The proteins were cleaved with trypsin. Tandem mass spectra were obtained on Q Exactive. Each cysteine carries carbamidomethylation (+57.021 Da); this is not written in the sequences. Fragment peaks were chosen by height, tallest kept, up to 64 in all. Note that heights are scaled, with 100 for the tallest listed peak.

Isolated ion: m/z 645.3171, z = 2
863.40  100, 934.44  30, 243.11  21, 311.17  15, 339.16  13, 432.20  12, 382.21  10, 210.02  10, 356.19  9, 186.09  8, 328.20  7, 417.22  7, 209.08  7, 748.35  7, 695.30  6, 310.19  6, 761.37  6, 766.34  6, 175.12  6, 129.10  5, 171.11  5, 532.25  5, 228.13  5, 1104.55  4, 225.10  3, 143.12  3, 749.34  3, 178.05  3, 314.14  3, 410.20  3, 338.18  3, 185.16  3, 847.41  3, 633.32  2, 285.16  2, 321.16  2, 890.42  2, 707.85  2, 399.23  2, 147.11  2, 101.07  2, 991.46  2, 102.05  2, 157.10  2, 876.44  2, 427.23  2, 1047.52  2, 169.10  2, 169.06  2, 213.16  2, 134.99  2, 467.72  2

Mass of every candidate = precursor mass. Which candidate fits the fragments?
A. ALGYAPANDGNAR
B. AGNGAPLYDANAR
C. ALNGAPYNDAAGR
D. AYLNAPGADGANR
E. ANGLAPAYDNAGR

E (ANGLAPAYDNAGR). Matched fragment ions of the b and y series: 3 for A, 3 for B, 9 for C, 3 for D and 15 for E.

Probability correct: 99%
Interpreted peaks: int(GL-CO) 143.12, b2-NH3+ 169.06, int(AP) 169.10, int(GL) 171.11, y1+ 175.12, b2+ 186.09, b3-H2O+ 225.10, b3+ 243.11, int(NGL) 285.16, a4+ 328.20, b4-H2O+ 338.18, b4-NH3+ 339.16, b4+ 356.19, a5+ 399.23, b5-NH3+ 410.20, y4+ 417.22, b5+ 427.23, y8++ 432.20, y9++ 467.72, y5+ 532.25, y6+ 695.30, y7+ 766.34, y8+ 863.40, y9+ 934.44, y10+ 1047.52, y11+ 1104.55